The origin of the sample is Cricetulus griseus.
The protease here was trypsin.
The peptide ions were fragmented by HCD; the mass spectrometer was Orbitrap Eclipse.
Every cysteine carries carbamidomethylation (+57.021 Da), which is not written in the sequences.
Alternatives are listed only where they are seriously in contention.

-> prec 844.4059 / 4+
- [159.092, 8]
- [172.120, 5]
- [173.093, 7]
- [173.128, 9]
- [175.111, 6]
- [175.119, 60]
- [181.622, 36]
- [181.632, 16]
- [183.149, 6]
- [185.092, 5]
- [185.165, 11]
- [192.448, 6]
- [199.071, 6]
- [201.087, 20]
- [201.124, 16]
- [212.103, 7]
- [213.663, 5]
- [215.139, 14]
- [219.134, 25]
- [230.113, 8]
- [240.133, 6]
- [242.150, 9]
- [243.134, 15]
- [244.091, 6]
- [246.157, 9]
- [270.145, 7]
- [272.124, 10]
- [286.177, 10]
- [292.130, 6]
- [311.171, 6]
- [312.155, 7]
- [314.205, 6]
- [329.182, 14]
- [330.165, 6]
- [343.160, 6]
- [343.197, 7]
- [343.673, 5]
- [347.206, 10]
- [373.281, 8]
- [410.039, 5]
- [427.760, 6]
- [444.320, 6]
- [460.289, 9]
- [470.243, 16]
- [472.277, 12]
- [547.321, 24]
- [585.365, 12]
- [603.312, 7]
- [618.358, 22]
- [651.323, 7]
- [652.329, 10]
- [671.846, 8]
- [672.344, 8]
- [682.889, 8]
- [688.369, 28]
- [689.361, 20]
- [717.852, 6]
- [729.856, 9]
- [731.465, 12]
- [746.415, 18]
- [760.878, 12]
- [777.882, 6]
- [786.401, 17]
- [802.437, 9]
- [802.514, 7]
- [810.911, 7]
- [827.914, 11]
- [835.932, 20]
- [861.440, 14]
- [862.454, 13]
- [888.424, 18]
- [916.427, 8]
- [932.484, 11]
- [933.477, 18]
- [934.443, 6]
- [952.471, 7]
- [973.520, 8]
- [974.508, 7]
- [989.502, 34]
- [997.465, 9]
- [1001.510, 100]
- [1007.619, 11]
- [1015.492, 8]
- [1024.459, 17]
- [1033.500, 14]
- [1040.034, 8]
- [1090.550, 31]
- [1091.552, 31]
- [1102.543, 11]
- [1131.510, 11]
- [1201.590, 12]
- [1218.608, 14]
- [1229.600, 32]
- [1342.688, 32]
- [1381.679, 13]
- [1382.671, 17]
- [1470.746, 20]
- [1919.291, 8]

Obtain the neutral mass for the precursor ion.
3373.594 Da, calculated as (m/z − 1.00728) × 4.

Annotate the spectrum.
175.119 is y1 +R; 246.157 is y2 +A; 347.206 is y3 +T; 460.289 is y4 +I; 547.321 is y5 +S; 618.358 is y6 +A; 746.415 is y7 +Q; 861.440 is y8 +D; 932.484 is y9 +A; 989.502 is y10 +G; 1090.550 is y11 +T; 1218.608 is y12 +Q; 1381.679 is y13 +Y; 243.134 is b2 +LE; 934.443 is b8; 1033.500 is b9 +V; 1201.590 is y12-NH3; 717.852 is y14-H2O 2+; 916.427 is b8-H2O; 1015.492 is b9-H2O; 215.139 is a2; 212.103 is int TGA-H2O; 230.113 is int TGA; 244.091 is int GAD; 272.124 is int AAE; 286.177 is int ITA; 312.155 is int LSE-H2O; 330.165 is int LSE; 343.160 is int AAEA; 159.092 is Imm-W; 1091.552 is y11 M+1; 1382.671 is y13 M+1

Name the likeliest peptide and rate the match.
LETTWMTAVSLSEMAAEAAYQTGADQASITAR
Estimated probability: 99%

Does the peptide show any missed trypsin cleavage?
No missed sites.

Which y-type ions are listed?
y1, y2, y3, y4, y5, y6, y7, y8, y9, y10, y11, y12 and y13.

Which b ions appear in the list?
b2, b8 and b9.